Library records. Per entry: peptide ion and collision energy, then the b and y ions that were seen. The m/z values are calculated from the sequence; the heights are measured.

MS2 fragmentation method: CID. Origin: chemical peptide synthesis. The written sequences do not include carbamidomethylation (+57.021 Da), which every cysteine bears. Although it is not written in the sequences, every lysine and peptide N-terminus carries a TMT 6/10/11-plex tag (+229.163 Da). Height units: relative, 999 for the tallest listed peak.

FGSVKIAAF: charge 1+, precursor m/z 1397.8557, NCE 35
434.260 ; intensité 10 <b2>
521.292 ; intensité 40 <b3>
620.361 ; intensité 70 <b4>
778.502 ; intensité 110 <y5>
877.571 ; intensité 30 <y6>
964.603 ; intensité 30 <y7>
977.618 ; intensité 999 <b5>
1021.624 ; intensité 150 <y8>
1090.703 ; intensité 859 <b6>
1161.740 ; intensité 959 <b7>
1232.777 ; intensité 919 <b8>

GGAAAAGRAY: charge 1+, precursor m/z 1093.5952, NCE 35
344.213 ; intensité 80 <b2>
415.250 ; intensité 320 <b3>
466.241 ; intensité 40 <y4>
486.287 ; intensité 549 <b4>
537.278 ; intensité 60 <y5>
557.324 ; intensité 729 <b5>
608.315 ; intensité 90 <y6>
628.362 ; intensité 659 <b6>
679.352 ; intensité 70 <y7>
685.383 ; intensité 320 <b7>
750.389 ; intensité 50 <y8>
807.411 ; intensité 110 <y9>
841.484 ; intensité 999 <b8>
912.521 ; intensité 430 <b9>

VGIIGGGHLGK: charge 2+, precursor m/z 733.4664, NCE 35
329.239 ; intensité 170 <b1>
370.734 ; intensité 10 <y5 2+>
376.276 ; intensité 310 <y1>
386.260 ; intensité 370 <b2>
427.756 ; intensité 40 <y7 2+>
433.297 ; intensité 470 <y2>
460.779 ; intensité 20 <b8 2+>
484.298 ; intensité 40 <y8 2+>
499.344 ; intensité 739 <b3>
517.321 ; intensité 20 <b9 2+>
540.840 ; intensité 20 <y9 2+>
545.832 ; intensité 40 <b10 2+>
546.381 ; intensité 300 <y3>
569.351 ; intensité 120 <y10 2+>
612.428 ; intensité 589 <b4>
669.450 ; intensité 320 <b5>
683.440 ; intensité 210 <y4>
726.471 ; intensité 60 <b6>
740.462 ; intensité 90 <y5>
783.493 ; intensité 140 <b7>
797.483 ; intensité 250 <y6>
854.505 ; intensité 999 <y7>
920.552 ; intensité 350 <b8>
967.589 ; intensité 719 <y8>
1033.636 ; intensité 250 <b9>
1080.673 ; intensité 80 <y9>
1090.657 ; intensité 130 <b10>
1137.694 ; intensité 470 <y10>

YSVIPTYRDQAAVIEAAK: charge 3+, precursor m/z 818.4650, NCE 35
376.276 ; intensité 404 <y1>
380.742 ; intensité 21 <y5 2+>
393.234 ; intensité 85 <b1>
447.313 ; intensité 128 <y2>
480.266 ; intensité 128 <b2>
501.313 ; intensité 42 <y8 2+>
518.350 ; intensité 213 <y3>
565.343 ; intensité 64 <y9 2+>
579.334 ; intensité 234 <b3>
605.345 ; intensité 106 <b8 2+>
622.856 ; intensité 64 <y10 2+>
647.393 ; intensité 234 <y4>
662.859 ; intensité 255 <b9 2+>
692.418 ; intensité 468 <b4>
700.907 ; intensité 85 <y11 2+>
726.888 ; intensité 106 <b10 2+>
760.477 ; intensité 404 <y5>
762.406 ; intensité 255 <b11 2+>
782.438 ; intensité 999 <y12 2+>
789.471 ; intensité 298 <b5>
797.925 ; intensité 489 <b12 2+>
847.459 ; intensité 361 <b13 2+>
859.545 ; intensité 149 <y6>
881.488 ; intensité 617 <y14 2+>
890.518 ; intensité 64 <b6>
904.001 ; intensité 234 <b14 2+>
930.582 ; intensité 128 <y7>
938.031 ; intensité 149 <y15 2+>
968.523 ; intensité 383 <b15 2+>
987.565 ; intensité 106 <y16 2+>
1001.619 ; intensité 85 <y8>
1004.041 ; intensité 234 <b16 2+>
1031.081 ; intensité 489 <y17 2+>
1039.560 ; intensité 191 <b17 2+>
1053.582 ; intensité 42 <b7>
1129.678 ; intensité 128 <y9>
1244.705 ; intensité 64 <y10>
1324.710 ; intensité 21 <b9>

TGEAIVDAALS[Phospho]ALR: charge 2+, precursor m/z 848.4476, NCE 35
288.203 ; intensité 20 <y2>
331.218 ; intensité 40 <b1>
359.240 ; intensité 80 <y3>
388.239 ; intensité 30 <b2>
448.716 ; intensité 10 <y8 2+>
498.250 ; intensité 50 <y9 2+>
517.282 ; intensité 190 <b3>
526.238 ; intensité 50 <y4>
554.792 ; intensité 40 <y10 2+>
588.319 ; intensité 140 <b4>
590.310 ; intensité 40 <y11 2+>
639.323 ; intensité 50 <y5>
654.832 ; intensité 40 <y12 2+>
683.342 ; intensité 789 <y13 2+>
701.403 ; intensité 230 <b5>
710.360 ; intensité 80 <y6>
781.397 ; intensité 460 <y7>
896.424 ; intensité 80 <y8>
915.498 ; intensité 999 <b7>
986.536 ; intensité 110 <b8>
995.492 ; intensité 90 <y9>
1057.573 ; intensité 140 <b9>
1108.576 ; intensité 50 <y10>
1170.657 ; intensité 110 <b10>
1179.613 ; intensité 60 <y11>
1308.656 ; intensité 10 <y12>
1337.655 ; intensité 20 <b11>
1365.677 ; intensité 30 <y13>
1408.692 ; intensité 20 <b12>
1521.776 ; intensité 60 <b13>

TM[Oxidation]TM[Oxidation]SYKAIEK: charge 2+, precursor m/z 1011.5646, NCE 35
331.218 ; intensité 37 <b1>
376.276 ; intensité 999 <y1>
505.318 ; intensité 592 <y2>
523.852 ; intensité 37 <y5 2+>
579.301 ; intensité 74 <b3>
605.384 ; intensité 74 <y6 2+>
618.402 ; intensité 333 <y3>
667.348 ; intensité 148 <b7 2+>
689.440 ; intensité 296 <y4>
702.867 ; intensité 37 <b8 2+>
722.418 ; intensité 148 <y8 2+>
726.336 ; intensité 74 <b4>
759.409 ; intensité 185 <b9 2+>
772.942 ; intensité 111 <y9 2+>
813.368 ; intensité 148 <b5>
823.930 ; intensité 740 <b10 2+>
846.459 ; intensité 185 <y10 2+>
976.432 ; intensité 444 <b6>
1046.697 ; intensité 333 <y5>
1209.761 ; intensité 222 <y6>
1296.793 ; intensité 148 <y7>
1333.690 ; intensité 259 <b7>
1404.727 ; intensité 111 <b8>
1443.828 ; intensité 111 <y8>
1517.811 ; intensité 444 <b9>
1544.876 ; intensité 37 <y9>
1646.853 ; intensité 888 <b10>

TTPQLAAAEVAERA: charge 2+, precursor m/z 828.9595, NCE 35
331.218 ; intensité 190 <b1>
432.266 ; intensité 333 <b2>
446.236 ; intensité 95 <y4>
500.775 ; intensité 95 <y10 2+>
529.318 ; intensité 143 <b3>
545.304 ; intensité 571 <y5>
613.330 ; intensité 238 <y12 2+>
657.377 ; intensité 999 <b4>
663.854 ; intensité 285 <y13 2+>
674.347 ; intensité 619 <y6>
745.384 ; intensité 380 <y7>
770.461 ; intensité 809 <b5>
784.436 ; intensité 761 <b13 2+>
816.421 ; intensité 333 <y8>
841.498 ; intensité 190 <b6>
887.458 ; intensité 476 <y9>
912.535 ; intensité 190 <b7>
983.572 ; intensité 190 <b8>
1000.542 ; intensité 238 <y10>
1112.615 ; intensité 380 <b9>
1128.601 ; intensité 143 <y11>
1211.683 ; intensité 143 <b10>
1225.654 ; intensité 714 <y12>
1282.720 ; intensité 143 <b11>
1326.701 ; intensité 238 <y13>
1411.763 ; intensité 95 <b12>

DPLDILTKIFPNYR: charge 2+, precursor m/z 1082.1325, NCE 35
345.197 ; intensité 40 <b1>
549.278 ; intensité 70 <y4>
555.334 ; intensité 10 <b3>
670.361 ; intensité 140 <b4>
696.346 ; intensité 60 <y5>
734.463 ; intensité 10 <b9 2+>
747.456 ; intensité 180 <y10 2+>
783.445 ; intensité 20 <b5>
804.969 ; intensité 10 <y11 2+>
807.997 ; intensité 10 <b10 2+>
809.430 ; intensité 20 <y6>
896.529 ; intensité 30 <b6>
910.038 ; intensité 999 <y13 2+>
995.077 ; intensité 10 <b13 2+>
997.577 ; intensité 10 <b7>
1166.688 ; intensité 30 <y7>
1267.736 ; intensité 30 <y8>
1354.835 ; intensité 30 <b8>
1380.820 ; intensité 40 <y9>
1467.919 ; intensité 40 <b9>
1493.904 ; intensité 170 <y10>
1608.931 ; intensité 20 <y11>
1614.987 ; intensité 60 <b10>
1819.068 ; intensité 100 <y13>

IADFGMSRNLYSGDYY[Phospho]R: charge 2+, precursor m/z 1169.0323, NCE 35
343.254 ; intensité 60 <b1>
414.291 ; intensité 90 <b2>
418.149 ; intensité 20 <y2>
529.318 ; intensité 869 <b3>
554.295 ; intensité 20 <b8 2+>
581.212 ; intensité 529 <y3>
615.745 ; intensité 30 <y9 2+>
667.858 ; intensité 40 <b10 2+>
676.387 ; intensité 110 <b4>
693.796 ; intensité 60 <y10 2+>
696.239 ; intensité 50 <y4>
733.408 ; intensité 110 <b5>
737.312 ; intensité 999 <y11 2+>
749.390 ; intensité 290 <b11 2+>
753.260 ; intensité 340 <y5>
792.906 ; intensité 160 <b12 2+>
802.832 ; intensité 70 <y12 2+>
821.416 ; intensité 60 <b13 2+>
831.343 ; intensité 40 <y13 2+>
840.292 ; intensité 460 <y6>
864.449 ; intensité 260 <b6>
878.930 ; intensité 140 <b14 2+>
904.877 ; intensité 559 <y14 2+>
951.481 ; intensité 290 <b7>
960.462 ; intensité 190 <b15 2+>
962.390 ; intensité 370 <y15 2+>
1003.356 ; intensité 250 <y7>
1081.976 ; intensité 270 <b16 2+>
1107.582 ; intensité 350 <b8>
1116.440 ; intensité 210 <y8>
1221.625 ; intensité 110 <b9>
1230.483 ; intensité 100 <y9>
1334.709 ; intensité 180 <b10>
1386.584 ; intensité 60 <y10>
1473.616 ; intensité 40 <y11>
1497.772 ; intensité 130 <b11>
1584.804 ; intensité 40 <b12>
1604.656 ; intensité 50 <y12>
1641.826 ; intensité 30 <b13>
1661.678 ; intensité 50 <y13>
1756.853 ; intensité 529 <b14>
1808.746 ; intensité 450 <y14>
1919.916 ; intensité 20 <b15>
1923.773 ; intensité 10 <y15>
1994.810 ; intensité 40 <y16>

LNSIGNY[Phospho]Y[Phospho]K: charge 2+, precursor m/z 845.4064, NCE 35
343.254 ; intensité 120 <b1>
376.276 ; intensité 120 <y1>
457.297 ; intensité 200 <b2>
517.203 ; intensité 10 <y5 2+>
544.329 ; intensité 250 <b3>
617.261 ; intensité 10 <y7 2+>
619.305 ; intensité 50 <y2>
657.413 ; intensité 699 <b4>
674.283 ; intensité 20 <y8 2+>
714.435 ; intensité 90 <b5>
828.478 ; intensité 240 <b6>
862.335 ; intensité 40 <y3>
976.378 ; intensité 60 <y4>
1033.399 ; intensité 999 <y5>
1071.507 ; intensité 30 <b7>
1146.484 ; intensité 120 <y6>
1233.516 ; intensité 160 <y7>
1314.537 ; intensité 60 <b8>
1347.558 ; intensité 140 <y8>

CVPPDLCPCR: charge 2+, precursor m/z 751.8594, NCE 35
390.201 ; intensité 430 <b1>
432.202 ; intensité 40 <y3>
489.269 ; intensité 420 <b2>
507.728 ; intensité 20 <y8 2+>
586.322 ; intensité 10 <b3>
592.233 ; intensité 30 <y4>
705.317 ; intensité 999 <y5>
798.402 ; intensité 629 <b5>
820.344 ; intensité 40 <y6>
911.486 ; intensité 40 <b6>
917.397 ; intensité 50 <y7>
1014.450 ; intensité 729 <y8>
1071.516 ; intensité 100 <b7>
1113.518 ; intensité 120 <y9>
1328.600 ; intensité 20 <b9>